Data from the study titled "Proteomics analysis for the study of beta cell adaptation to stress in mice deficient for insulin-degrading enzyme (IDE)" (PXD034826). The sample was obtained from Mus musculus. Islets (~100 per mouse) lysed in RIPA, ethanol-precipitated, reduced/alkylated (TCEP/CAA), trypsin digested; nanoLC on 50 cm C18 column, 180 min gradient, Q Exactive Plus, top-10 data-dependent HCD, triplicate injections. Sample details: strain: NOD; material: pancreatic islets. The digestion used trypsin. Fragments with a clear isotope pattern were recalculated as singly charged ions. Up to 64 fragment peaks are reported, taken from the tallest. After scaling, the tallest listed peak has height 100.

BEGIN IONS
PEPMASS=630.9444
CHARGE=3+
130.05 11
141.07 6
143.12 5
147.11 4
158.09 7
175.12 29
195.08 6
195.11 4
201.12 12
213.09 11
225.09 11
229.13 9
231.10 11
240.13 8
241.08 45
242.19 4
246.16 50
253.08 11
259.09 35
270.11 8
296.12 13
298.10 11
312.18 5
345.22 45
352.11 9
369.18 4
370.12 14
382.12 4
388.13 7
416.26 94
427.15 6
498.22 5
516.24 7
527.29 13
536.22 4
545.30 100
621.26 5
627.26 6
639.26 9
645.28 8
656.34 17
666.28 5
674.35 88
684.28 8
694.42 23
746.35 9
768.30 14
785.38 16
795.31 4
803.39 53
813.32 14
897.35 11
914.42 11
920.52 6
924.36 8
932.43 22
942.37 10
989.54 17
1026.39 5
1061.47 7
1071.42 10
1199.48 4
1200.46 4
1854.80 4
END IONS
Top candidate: QEEKEE[+57.0215]EEEEEAVAR
Match probability: 45%
Could also be: QEEKE[+57.0215]EEEEEEAVAR (prob. 20%); other (prob. 35%)
The fragments leave the site open.
Precursor neutral mass: 1889.811 Da
Explained peaks (first sequence):
| m/z | ion |
|---|---|
| 545.30 | y5 |
| 416.26 | y4 |
| 674.35 | y6 |
| 803.39 | y7 |
| 246.16 | y2 |
| 241.08 | b2-NH3 |
| 345.22 | y3 |
| 259.09 | internal EE |
| 175.12 | y1 |
| 932.43 | y8 |
| 656.34 | y6-H2O |
| 785.38 | y7-H2O |
| 813.32 | b6-NH3 |
| 370.12 | b3-NH3 |
| 527.29 | y5-H2O |
| 914.42 | y8-H2O |
| 231.10 | internal EE-CO |
| 1071.42 | b8-NH3 |
| 942.37 | b7-NH3 |
| 229.13 | y2-NH3 |
| 388.13 | internal EEE |
| 158.09 | y1-NH3 |
| 1061.47 | y9 |
| 627.26 | b5-NH3 |
| 498.22 | b4-NH3 |
| 1199.48 | b9-H2O |
| 1200.46 | b9-NH3 |